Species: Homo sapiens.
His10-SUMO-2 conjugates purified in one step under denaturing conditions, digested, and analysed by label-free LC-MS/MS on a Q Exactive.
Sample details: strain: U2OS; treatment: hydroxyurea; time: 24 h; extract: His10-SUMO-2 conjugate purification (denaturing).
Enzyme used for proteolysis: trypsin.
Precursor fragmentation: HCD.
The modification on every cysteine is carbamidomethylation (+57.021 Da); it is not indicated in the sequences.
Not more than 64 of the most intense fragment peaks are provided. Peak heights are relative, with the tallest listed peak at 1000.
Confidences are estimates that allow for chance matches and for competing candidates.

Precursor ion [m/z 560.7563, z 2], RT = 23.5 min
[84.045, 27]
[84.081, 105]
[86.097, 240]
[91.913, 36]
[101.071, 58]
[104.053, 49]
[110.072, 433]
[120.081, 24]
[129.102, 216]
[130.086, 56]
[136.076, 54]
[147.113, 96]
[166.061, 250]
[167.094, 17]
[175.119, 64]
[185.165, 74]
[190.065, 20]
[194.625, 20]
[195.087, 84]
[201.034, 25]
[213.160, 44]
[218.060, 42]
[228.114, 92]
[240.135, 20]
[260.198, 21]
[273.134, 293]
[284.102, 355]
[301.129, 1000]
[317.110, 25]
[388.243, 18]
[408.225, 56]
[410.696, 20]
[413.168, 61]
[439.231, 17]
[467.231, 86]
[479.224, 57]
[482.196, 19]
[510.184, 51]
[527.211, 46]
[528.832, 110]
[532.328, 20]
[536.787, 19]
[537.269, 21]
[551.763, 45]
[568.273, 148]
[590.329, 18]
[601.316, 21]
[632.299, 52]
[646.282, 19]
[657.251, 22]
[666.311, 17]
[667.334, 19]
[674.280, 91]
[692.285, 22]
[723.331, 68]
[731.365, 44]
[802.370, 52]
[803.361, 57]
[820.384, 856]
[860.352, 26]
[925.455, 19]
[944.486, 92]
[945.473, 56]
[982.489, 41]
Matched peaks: 147.11 y1, 408.23 y3, 537.27 y4, 666.31 y5, 723.33 y6, 820.38 y7, 410.70 y7++, 479.22 y8++, 301.13 b2, 129.10 y1-H2O, 130.09 y1-NH3, 802.37 y7-H2O, 803.36 y7-NH3, 273.13 a2, 413.17 internal-PGEE, 527.21 internal-PGEEN, 674.28 internal-PGEENF, 84.05 imm(E-H2O), 84.08 imm(K-NH3), 110.07 imm(H), 120.08 imm(F), 136.08 imm(Y)
Peptide call: YHPGEENFK
Assignment confidence: firm
Other contenders: -
Calculated mass: 1119.4985 Da; Error: -0.4 ppm; Cleavages seen: 7 of 8; Source protein: Zinc fingers and homeoboxes protein 1 (ZHX1, Q9UKY1); Organism: Homo sapiens; Neutral mass: 1119.498 Da